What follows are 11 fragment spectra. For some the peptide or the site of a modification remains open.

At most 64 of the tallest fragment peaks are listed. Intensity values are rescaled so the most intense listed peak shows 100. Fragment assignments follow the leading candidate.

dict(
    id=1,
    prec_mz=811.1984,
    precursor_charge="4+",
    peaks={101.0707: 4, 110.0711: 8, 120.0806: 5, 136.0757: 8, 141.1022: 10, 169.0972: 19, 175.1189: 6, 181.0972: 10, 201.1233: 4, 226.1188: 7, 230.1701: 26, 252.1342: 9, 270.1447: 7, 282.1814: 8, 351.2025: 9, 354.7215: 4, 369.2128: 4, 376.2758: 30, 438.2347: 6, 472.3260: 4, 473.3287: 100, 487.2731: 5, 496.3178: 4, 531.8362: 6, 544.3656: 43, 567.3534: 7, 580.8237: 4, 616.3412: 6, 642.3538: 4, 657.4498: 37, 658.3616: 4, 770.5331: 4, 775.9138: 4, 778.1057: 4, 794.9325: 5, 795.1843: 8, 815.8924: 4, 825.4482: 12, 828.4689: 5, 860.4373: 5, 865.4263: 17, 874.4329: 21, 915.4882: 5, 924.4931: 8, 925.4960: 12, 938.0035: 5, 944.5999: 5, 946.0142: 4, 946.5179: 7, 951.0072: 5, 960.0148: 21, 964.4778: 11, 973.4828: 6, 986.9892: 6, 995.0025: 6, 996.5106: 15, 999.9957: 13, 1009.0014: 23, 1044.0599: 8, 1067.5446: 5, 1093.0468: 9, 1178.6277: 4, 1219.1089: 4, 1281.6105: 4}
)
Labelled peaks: 376.2758 [y1]; 473.3287 [y2]; 544.3656 [y3]; 657.4498 [y4]; 770.5331 [y5]; 944.5999 [y7]; 487.2731 [b2]; 874.4329 [b14++]; 973.4828 [b16++]; 1009.0014 [b17++]; 1093.0468 [b19++]; 925.4960 [b7-H3PO4]; 775.9138 [b13-H3PO4++]; 815.8924 [b13-H2O++]; 825.4482 [b14-H3PO4++]; 865.4263 [b14-H2O++]; 924.4931 [b16-H3PO4++]; 964.4778 [b16-H2O++]; 960.0148 [b17-H3PO4++]; 999.9957 [b17-H2O++]; 1044.0599 [b19-H3PO4++]; 141.1022 [internal AP-CO]; 169.0972 [internal AP]; 201.1233 [internal LS]; 252.1342 [internal PTA-H2O]; 270.1447 [internal PTA]; 282.1814 [internal PAL]; 369.2128 [internal VPTA]; 438.2347 [internal PTAPA]; 101.0707 [Imm-Q]; 230.1701 [tag ion]
Peptide call: (tmt)-QEAGQIS(ph)PSRPTSVPTAPALSSIIAPK(tmt)
Reliability: 0.75
Alternative assignments: (tmt)-QEAGQISPSRPTS(ph)VPTAPALSSIIAPK(tmt) (0.10); (tmt)-QEAGQISPSRPT(ph)SVPTAPALSSIIAPK(tmt) (0.05); (tmt)-QEAGQISPS(ph)RPTSVPTAPALSSIIAPK(tmt) (0.05)
Positional isomers that this scan does not fully resolve.

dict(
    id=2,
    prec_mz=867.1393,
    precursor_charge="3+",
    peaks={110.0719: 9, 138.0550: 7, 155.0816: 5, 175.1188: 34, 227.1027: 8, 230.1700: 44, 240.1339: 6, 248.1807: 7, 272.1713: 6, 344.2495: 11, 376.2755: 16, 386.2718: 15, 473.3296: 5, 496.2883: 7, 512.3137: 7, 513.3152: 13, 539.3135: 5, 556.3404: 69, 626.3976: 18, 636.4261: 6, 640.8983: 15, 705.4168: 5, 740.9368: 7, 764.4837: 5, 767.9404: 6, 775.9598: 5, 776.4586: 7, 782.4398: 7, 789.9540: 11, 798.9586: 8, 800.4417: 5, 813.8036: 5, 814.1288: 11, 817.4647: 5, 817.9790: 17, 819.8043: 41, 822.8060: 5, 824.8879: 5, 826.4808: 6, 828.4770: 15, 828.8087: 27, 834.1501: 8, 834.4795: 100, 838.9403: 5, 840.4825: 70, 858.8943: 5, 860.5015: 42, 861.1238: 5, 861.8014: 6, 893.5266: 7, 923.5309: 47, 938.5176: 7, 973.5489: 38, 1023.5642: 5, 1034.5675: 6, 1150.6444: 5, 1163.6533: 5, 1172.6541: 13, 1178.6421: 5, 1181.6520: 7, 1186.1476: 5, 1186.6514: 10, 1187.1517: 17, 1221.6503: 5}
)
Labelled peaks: 175.1188 [y1]; 513.3152 [y5]; 626.3976 [y6]; 826.4808 [y8]; 923.5309 [y9]; 640.8983 [y10++]; 705.4168 [y11++]; 740.9368 [y12++]; 776.4586 [y13++]; 860.5015 [y15++]; 973.5489 [y17++]; 386.2718 [b1]; 838.9403 [b11++]; 496.2883 [y5-NH3]; 767.9404 [y13-NH3++]; 556.3404 [b3-H3PO4]; 782.4398 [b5-H3PO4]; 1221.6503 [b10-H3PO4]; 789.9540 [b11-H3PO4++]; 938.5176 [b14-H3PO4++]; 834.4795 [precursor-H3PO4+++]; 227.1027 [internal PE]; 240.1339 [internal PAA]; 230.1700 [tag ion]
Peptide call: (tmt)-RTS(ph)PEPAAAEK(tmt)PAELPAAVR
Reliability: 0.95
Backbone bonds with an ion: 12 of 19

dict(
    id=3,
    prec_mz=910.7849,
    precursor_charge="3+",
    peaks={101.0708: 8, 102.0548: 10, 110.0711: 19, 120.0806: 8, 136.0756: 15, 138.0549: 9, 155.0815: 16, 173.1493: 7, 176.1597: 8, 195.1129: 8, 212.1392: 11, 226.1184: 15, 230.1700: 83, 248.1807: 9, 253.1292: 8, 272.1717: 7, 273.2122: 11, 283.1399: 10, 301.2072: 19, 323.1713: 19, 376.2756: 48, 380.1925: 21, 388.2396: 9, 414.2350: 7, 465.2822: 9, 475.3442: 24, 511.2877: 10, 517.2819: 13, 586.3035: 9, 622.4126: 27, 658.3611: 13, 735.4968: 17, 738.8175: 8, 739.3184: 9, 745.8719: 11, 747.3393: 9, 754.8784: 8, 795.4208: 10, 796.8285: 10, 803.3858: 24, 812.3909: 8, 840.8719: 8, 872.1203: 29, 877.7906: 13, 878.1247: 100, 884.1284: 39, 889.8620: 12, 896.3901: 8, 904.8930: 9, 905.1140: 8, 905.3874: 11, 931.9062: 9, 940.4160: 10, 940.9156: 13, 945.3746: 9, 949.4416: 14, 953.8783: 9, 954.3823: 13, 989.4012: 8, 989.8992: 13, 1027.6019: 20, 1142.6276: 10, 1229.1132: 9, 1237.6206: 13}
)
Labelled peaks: 376.2756 [y1]; 475.3442 [y2]; 622.4126 [y3]; 735.4968 [y4]; 1027.6019 [y6]; 1142.6276 [y7]; 301.2072 [b1]; 388.2396 [b2]; 517.2819 [b3]; 586.3035 [b4-H3PO4]; 745.8719 [b10-H3PO4++]; 803.3858 [b11-H3PO4++]; 949.4416 [b13-H3PO4++]; 273.2122 [a1]; 878.1247 [precursor-H3PO4+++]; 905.1140 [precursor-NH3+++]; 102.0548 [Imm-E]; 120.0806 [Imm-F]; 136.0756 [Imm-Y]; 230.1700 [tag ion]
Peptide call: (tmt)-ASES(ph)SSEEK(tmt)DDYEIFVK(tmt)
Reliability: 0.55
Alternative assignments: (tmt)-ASESS(ph)SEEK(tmt)DDYEIFVK(tmt) (0.25); (tmt)-ASESSS(ph)EEK(tmt)DDYEIFVK(tmt) (0.20)
Positional isomers that this scan does not fully resolve.

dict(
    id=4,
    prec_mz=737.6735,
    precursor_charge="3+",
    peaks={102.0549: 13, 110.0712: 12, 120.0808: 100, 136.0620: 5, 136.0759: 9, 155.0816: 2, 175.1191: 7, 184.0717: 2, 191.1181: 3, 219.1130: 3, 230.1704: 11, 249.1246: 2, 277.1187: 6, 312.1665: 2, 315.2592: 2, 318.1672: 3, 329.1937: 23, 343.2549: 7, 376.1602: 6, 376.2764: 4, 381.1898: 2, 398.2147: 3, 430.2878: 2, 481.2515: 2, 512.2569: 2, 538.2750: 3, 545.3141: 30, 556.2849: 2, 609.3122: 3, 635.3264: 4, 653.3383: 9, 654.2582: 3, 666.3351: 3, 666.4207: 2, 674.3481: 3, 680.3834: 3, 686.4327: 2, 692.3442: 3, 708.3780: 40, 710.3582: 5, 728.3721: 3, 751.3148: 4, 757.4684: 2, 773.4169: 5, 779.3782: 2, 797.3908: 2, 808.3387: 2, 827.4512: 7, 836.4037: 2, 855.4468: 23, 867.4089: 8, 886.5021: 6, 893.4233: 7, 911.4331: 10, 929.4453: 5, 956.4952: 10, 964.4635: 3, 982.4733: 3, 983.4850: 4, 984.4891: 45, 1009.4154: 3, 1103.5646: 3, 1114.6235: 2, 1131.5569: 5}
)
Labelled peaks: 175.1191 [y1]; 329.1937 [y3]; 654.2582 [y6]; 751.3148 [y7]; 376.1602 [y7++]; 808.3387 [y8]; 1009.4154 [y11]; 343.2549 [b1]; 430.2878 [b2]; 545.3141 [b3]; 708.3780 [b4]; 855.4468 [b5]; 984.4891 [b6]; 1131.5569 [b7]; 312.1665 [y3-NH3]; 398.2147 [y4-H3PO4]; 556.2849 [y6-H3PO4]; 653.3383 [y7-H3PO4]; 710.3582 [y8-H3PO4]; 797.3908 [y9-H3PO4]; 911.4331 [y11-H3PO4]; 982.4733 [y12-H3PO4]; 315.2592 [a1]; 680.3834 [a4]; 827.4512 [a5]; 956.4952 [a6]; 1103.5646 [a7]; 155.0816 [internal GP]; 191.1181 [internal FA-CO]; 219.1130 [internal FA]; 249.1246 [internal FE-CO]; 277.1187 [internal FE]; 102.0549 [Imm-E]; 120.0808 [Imm-F]; 136.0759 [Imm-Y]; 230.1704 [tag ion]; 983.4850 [y12-H3PO4 iso1]
Peptide call: (tmt)-ISDYFEFAGGSGPGTS(ph)PGR
Reliability: 0.98
Backbone bonds with an ion: 13 of 18

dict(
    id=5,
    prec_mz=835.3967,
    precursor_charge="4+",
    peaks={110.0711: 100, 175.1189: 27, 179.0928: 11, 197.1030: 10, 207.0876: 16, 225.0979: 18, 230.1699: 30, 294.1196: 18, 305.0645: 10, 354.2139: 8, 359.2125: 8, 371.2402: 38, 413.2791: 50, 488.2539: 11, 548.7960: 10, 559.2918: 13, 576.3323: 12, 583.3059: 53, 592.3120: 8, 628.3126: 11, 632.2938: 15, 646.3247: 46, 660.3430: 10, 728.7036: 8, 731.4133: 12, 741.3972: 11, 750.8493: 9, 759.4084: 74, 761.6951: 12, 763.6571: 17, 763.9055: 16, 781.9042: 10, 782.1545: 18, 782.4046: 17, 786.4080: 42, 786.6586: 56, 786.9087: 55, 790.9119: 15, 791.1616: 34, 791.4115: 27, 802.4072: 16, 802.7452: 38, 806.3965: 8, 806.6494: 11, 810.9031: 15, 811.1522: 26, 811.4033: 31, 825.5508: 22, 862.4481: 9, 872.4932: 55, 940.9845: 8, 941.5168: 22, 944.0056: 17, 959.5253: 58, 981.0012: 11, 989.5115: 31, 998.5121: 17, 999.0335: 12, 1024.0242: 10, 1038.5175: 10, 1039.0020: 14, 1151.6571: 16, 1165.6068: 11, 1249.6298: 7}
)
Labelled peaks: 175.1189 [y1]; 371.2402 [y3]; 825.5508 [y5]; 413.2791 [y5++]; 1249.6298 [y8]; 359.2125 [b1]; 488.2539 [b2]; 559.2918 [b3]; 646.3247 [b4]; 759.4084 [b5]; 872.4932 [b6]; 959.5253 [b7]; 548.7960 [b8++]; 632.2938 [b9++]; 354.2139 [y3-NH3]; 1151.6571 [y8-H3PO4]; 576.3323 [y8-H3PO4++]; 940.9845 [y15-H3PO4++]; 989.5115 [y16-H3PO4++]; 628.3126 [b4-H2O]; 741.3972 [b5-H2O]; 941.5168 [b7-H2O]; 1165.6068 [b9-H3PO4]; 583.3059 [b9-H3PO4++]; 660.3430 [b11-H3PO4++]; 750.8493 [b12-H2O++]; 811.4033 [b14-H3PO4++]; 731.4133 [a5]; 810.9031 [precursor-H3PO4++++]; 197.1030 [internal SH-CO]; 207.0876 [internal SH-H2O]; 225.0979 [internal SH]; 305.0645 [internal HS(ph)]; 110.0711 [Imm-H]; 230.1699 [tag ion]; 811.1522 [precursor-H3PO4++++ iso1]
Peptide call: (tmt)-EEASLLSHS(ph)PGTSNQNQPC(cam)S(ph)PK(tmt)PVR
Reliability: 0.98
Backbone bonds with an ion: 13 of 24

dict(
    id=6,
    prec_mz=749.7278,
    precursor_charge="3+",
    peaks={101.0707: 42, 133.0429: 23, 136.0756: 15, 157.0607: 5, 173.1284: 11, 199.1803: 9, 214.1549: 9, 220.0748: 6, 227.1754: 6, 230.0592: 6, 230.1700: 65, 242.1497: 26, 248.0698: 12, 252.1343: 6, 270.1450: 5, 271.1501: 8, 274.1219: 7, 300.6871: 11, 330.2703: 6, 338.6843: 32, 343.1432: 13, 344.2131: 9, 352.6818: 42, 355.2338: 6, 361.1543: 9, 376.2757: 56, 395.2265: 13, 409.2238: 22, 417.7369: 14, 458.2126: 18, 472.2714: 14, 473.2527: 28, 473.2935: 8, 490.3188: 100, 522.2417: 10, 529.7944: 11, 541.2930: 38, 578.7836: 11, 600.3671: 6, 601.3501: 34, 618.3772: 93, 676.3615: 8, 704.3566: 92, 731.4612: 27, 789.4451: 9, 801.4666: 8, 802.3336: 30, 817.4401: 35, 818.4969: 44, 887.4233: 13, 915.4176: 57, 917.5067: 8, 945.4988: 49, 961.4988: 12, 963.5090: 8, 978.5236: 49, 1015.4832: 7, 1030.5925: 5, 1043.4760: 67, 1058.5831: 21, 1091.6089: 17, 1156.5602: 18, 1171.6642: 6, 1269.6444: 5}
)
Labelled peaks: 376.2757 [y1]; 490.3188 [y2]; 618.3772 [y3]; 731.4612 [y4]; 818.4969 [y5]; 978.5236 [y6]; 1091.6089 [y7]; 344.2131 [b1]; 472.2714 [b2]; 802.3336 [b4]; 915.4176 [b5]; 1043.4760 [b6]; 1156.5602 [b7]; 1269.6444 [b8]; 473.2935 [y2-NH3]; 600.3671 [y3-H2O]; 601.3501 [y3-NH3]; 801.4666 [y5-NH3]; 961.4988 [y6-NH3]; 541.2930 [b3-H3PO4]; 704.3566 [b4-H3PO4]; 817.4401 [b5-H3PO4]; 945.4988 [b6-H3PO4]; 1058.5831 [b7-H3PO4]; 1171.6642 [b8-H3PO4]; 887.4233 [a5]; 1015.4832 [a6]; 199.1803 [internal LL-CO]; 214.1549 [internal LQ-CO]; 220.0748 [internal C(cam)S-CO]; 227.1754 [internal LL]; 230.0592 [internal C(cam)S-H2O]; 242.1497 [internal LQ]; 248.0698 [internal C(cam)S]; 274.1219 [internal LC(cam)]; 343.1432 [internal LC(cam)S-H2O]; 355.2338 [internal LQL]; 361.1543 [internal LC(cam)S]; 101.0707 [Imm-Q]; 133.0429 [Imm-C(cam)]; 136.0756 [Imm-Y]; 230.1700 [tag ion]
Peptide call: (tmt)-NQS(ph)YLQLLC(cam)SLQNK(tmt)
Reliability: 0.99
Backbone bonds with an ion: 12 of 13

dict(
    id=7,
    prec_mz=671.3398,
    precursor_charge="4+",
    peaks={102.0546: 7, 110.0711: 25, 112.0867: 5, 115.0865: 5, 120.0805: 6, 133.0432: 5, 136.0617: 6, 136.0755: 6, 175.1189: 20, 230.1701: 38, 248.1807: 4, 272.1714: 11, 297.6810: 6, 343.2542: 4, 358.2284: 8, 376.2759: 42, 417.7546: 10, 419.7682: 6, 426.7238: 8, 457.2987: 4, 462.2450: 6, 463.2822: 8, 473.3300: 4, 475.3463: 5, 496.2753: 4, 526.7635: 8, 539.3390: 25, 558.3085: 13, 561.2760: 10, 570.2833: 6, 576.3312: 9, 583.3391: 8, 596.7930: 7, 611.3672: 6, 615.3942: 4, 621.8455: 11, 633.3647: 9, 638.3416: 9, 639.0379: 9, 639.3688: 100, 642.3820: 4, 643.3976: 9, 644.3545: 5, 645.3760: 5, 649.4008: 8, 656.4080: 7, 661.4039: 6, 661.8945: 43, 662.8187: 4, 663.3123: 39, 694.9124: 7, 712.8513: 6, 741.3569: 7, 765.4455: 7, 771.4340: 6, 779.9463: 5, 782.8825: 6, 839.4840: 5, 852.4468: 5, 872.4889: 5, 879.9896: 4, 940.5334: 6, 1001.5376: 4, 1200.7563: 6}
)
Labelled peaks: 376.2759 [y1]; 539.3390 [y2]; 771.4340 [y4]; 872.4889 [y5]; 457.2987 [b3]; 297.6810 [b4++]; 852.4468 [b6]; 426.7238 [b6++]; 462.2450 [b7++]; 526.7635 [b8++]; 570.2833 [b9++]; 663.3123 [b11++]; 712.8513 [b12++]; 741.3569 [b13++]; 561.2760 [b9-H2O++]; 596.7930 [b10-H2O++]; 782.8825 [b14-H2O++]; 102.0546 [Imm-E]; 110.0711 [Imm-H]; 136.0755 [Imm-Y]; 230.1701 [tag ion]
Peptide call: (tmt)-GLGHEEAESADVGTVETTMYK(tmt)
Reliability: 0.99
Backbone bonds with an ion: 13 of 20

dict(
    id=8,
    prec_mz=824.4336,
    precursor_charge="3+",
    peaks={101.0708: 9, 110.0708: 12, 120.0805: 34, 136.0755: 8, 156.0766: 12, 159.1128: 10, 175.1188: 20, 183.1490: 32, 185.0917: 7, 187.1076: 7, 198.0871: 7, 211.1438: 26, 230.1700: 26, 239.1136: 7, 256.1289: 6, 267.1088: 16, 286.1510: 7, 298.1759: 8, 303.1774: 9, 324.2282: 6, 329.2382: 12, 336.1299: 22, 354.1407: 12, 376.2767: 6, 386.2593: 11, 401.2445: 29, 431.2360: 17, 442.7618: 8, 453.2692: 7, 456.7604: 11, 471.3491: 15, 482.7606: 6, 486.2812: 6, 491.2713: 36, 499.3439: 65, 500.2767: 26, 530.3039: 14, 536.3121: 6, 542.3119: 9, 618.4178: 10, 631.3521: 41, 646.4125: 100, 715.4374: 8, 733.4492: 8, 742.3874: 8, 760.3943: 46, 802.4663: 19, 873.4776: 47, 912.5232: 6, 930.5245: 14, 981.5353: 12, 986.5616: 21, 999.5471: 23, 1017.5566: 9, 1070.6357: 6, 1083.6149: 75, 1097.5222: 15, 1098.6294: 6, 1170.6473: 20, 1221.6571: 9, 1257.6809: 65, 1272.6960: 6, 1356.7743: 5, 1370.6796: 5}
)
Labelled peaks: 175.1188 [y1]; 303.1774 [y2]; 431.2360 [y3]; 530.3039 [y4]; 631.3521 [y5]; 760.3943 [y6]; 873.4776 [y7]; 986.5616 [y8]; 1083.6149 [y9]; 542.3119 [y9++]; 1170.6473 [y10]; 1257.6809 [y11]; 329.2382 [b1]; 386.2593 [b2]; 499.3439 [b3]; 646.4125 [b4]; 733.4492 [b5]; 286.1510 [y2-NH3]; 742.3874 [y6-H2O]; 715.4374 [b5-H2O]; 802.4663 [b6-H3PO4]; 930.5245 [b7-H3PO4]; 1017.5566 [b8-H3PO4]; 1097.5222 [b8-H2O]; 471.3491 [a3]; 618.4178 [a4]; 159.1128 [internal SV-CO]; 183.1490 [internal PL-CO]; 185.0917 [internal SP]; 187.1076 [internal SV]; 211.1438 [internal PL]; 298.1759 [internal SPL]; 324.2282 [internal PLL]; 453.2692 [internal PLLE]; 101.0708 [Imm-Q]; 120.0805 [Imm-F]; 230.1700 [tag ion]
Peptide call: (tmt)-VGIFSS(ph)QSVSSPLLETVQQR
Reliability: 0.90
Alternative assignments: (tmt)-VGIFS(ph)SQSVSSPLLETVQQR (0.05)
Positional isomers that this scan does not fully resolve.
Backbone bonds with an ion: 16 of 19

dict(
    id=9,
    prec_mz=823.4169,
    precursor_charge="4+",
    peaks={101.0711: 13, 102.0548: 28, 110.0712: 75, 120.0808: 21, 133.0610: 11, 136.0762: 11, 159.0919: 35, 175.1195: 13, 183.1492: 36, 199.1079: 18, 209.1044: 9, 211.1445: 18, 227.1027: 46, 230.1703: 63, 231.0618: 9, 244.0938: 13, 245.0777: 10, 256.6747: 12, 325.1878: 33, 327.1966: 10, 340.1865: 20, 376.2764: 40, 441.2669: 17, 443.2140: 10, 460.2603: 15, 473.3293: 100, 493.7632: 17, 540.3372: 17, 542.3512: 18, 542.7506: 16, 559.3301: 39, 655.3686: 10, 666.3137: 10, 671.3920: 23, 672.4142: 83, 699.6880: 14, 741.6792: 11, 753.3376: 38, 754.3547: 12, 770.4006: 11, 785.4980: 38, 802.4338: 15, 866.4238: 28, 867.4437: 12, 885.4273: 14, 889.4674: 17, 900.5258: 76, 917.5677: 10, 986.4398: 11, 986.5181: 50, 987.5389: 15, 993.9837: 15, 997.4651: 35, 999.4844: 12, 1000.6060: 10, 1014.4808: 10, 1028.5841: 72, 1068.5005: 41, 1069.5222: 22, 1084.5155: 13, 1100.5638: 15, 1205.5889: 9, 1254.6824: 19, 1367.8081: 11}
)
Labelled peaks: 376.2764 [y1]; 473.3293 [y2]; 542.7506 [y7++]; 460.2603 [b2]; 559.3301 [b3]; 672.4142 [b4]; 785.4980 [b5]; 900.5258 [b6]; 1028.5841 [b7]; 1254.6824 [b9]; 542.3512 [y3-H3PO4]; 671.3920 [y4-H3PO4]; 802.4338 [y5-H3PO4]; 889.4674 [y6-H3PO4]; 986.5181 [y7-H3PO4]; 493.7632 [y7-H3PO4++]; 1100.5638 [y8-H3PO4]; 183.1492 [internal PI-CO]; 199.1079 [internal PE-CO]; 211.1445 [internal PI]; 227.1027 [internal PE]; 244.0938 [internal DQ]; 325.1878 [internal PIN]; 340.1865 [internal PEI]; 101.0711 [Imm-Q]; 102.0548 [Imm-E]; 159.0919 [Imm-W]; 230.1703 [tag ion]
Peptide call: (tmt)-TEVLLDQPEIWGSGQPINPSMES(ph)PK(tmt)
Reliability: 0.99
Backbone bonds with an ion: 10 of 24

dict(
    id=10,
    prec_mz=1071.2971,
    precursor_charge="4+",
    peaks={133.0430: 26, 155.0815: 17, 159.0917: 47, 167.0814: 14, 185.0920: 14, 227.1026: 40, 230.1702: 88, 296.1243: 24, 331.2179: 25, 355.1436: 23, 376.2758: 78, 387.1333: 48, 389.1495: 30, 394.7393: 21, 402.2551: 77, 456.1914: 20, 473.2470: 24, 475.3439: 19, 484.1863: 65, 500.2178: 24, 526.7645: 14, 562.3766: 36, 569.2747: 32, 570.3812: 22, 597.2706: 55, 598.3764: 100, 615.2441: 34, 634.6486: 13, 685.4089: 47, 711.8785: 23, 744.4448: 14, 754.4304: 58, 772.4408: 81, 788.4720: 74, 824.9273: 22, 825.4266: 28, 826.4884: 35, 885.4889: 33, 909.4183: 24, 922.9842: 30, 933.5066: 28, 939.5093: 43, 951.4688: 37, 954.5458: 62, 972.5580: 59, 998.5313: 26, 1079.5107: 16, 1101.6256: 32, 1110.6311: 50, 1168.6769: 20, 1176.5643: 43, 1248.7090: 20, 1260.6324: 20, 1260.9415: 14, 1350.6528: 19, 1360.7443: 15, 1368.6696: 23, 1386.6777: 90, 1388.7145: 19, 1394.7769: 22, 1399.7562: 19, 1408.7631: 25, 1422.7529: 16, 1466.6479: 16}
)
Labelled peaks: 376.2758 [y1]; 475.3439 [y2]; 562.3766 [y3]; 788.4720 [y5]; 394.7393 [y5++]; 972.5580 [y7]; 1168.6769 [y9]; 1394.7769 [y11]; 1110.6311 [y16++]; 1408.7631 [y21++]; 939.5093 [y21+++]; 331.2179 [b1]; 402.2551 [b2]; 598.3764 [b4]; 685.4089 [b5]; 1466.6479 [b11]; 954.5458 [y7-H2O]; 1101.6256 [y16-H2O++]; 1399.7562 [y21-H2O++]; 754.4304 [b6-H3PO4]; 1368.6696 [b11-H3PO4]; 570.3812 [a4]; 167.0814 [internal PS-H2O]; 185.0920 [internal PS]; 227.1026 [internal PE]; 355.1436 [internal PPC(cam)]; 387.1333 [internal PEC(cam)]; 389.1495 [internal C(cam)LD]; 484.1863 [internal PPC(cam)E]; 500.2178 [internal PEC(cam)L]; 597.2706 [internal PPC(cam)EL]; 615.2441 [internal PEC(cam)LD]; 826.4884 [internal PELEK(tmt)]; 133.0430 [Imm-C(cam)]; 230.1702 [tag ion]
Peptide call: (tmt)-TAPVSS(ph)PEC(cam)LDPPC(cam)ELPELEK(tmt)PEPVPSPESVK(tmt)
Reliability: 0.80
Alternative assignments: (tmt)-TAPVSSPEC(cam)LDPPC(cam)ELPELEK(tmt)PEPVPS(ph)PESVK(tmt) (0.10)
Positional isomers that this scan does not fully resolve.

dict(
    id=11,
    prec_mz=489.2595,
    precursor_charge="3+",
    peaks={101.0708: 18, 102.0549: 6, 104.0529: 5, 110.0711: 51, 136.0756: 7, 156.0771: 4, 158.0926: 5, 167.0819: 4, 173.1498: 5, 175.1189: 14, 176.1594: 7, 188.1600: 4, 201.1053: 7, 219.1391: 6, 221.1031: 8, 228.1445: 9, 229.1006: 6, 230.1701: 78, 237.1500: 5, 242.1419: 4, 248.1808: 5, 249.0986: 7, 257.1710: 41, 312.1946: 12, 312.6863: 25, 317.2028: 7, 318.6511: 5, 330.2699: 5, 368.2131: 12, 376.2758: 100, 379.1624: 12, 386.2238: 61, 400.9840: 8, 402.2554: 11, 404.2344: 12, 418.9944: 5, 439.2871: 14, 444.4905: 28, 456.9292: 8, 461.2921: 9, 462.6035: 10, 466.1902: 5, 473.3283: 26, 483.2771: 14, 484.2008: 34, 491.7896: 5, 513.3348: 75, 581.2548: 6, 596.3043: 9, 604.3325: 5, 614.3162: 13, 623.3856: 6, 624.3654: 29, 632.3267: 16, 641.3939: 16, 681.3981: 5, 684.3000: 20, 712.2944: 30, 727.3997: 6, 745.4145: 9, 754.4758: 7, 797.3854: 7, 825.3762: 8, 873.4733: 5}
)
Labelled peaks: 376.2758 [y1]; 513.3348 [y2]; 257.1710 [y2++]; 641.3939 [y3]; 754.4758 [y4]; 491.7896 [y6++]; 317.2028 [b1]; 484.2008 [b2]; 581.2548 [b3]; 712.2944 [b4]; 825.3762 [b5]; 623.3856 [y3-H2O]; 624.3654 [y3-NH3]; 312.6863 [y3-NH3++]; 386.2238 [b2-H3PO4]; 466.1902 [b2-H2O]; 483.2771 [b3-H3PO4]; 614.3162 [b4-H3PO4]; 727.3997 [b5-H3PO4]; 684.3000 [a4]; 797.3854 [a5]; 201.1053 [internal PM-CO]; 229.1006 [internal PM]; 101.0708 [Imm-Q]; 104.0529 [Imm-M]; 110.0711 [Imm-H]; 230.1701 [tag ion]
Peptide call: (tmt)-SS(ph)PMLQHK(tmt)
Reliability: 0.98
Backbone bonds with an ion: 7 of 7

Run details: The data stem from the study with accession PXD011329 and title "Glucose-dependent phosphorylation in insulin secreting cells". The sample is from Rattus norvegicus. Proteins were cut into peptides with trypsin. Instrument of acquisition: LTQ Orbitrap Elite.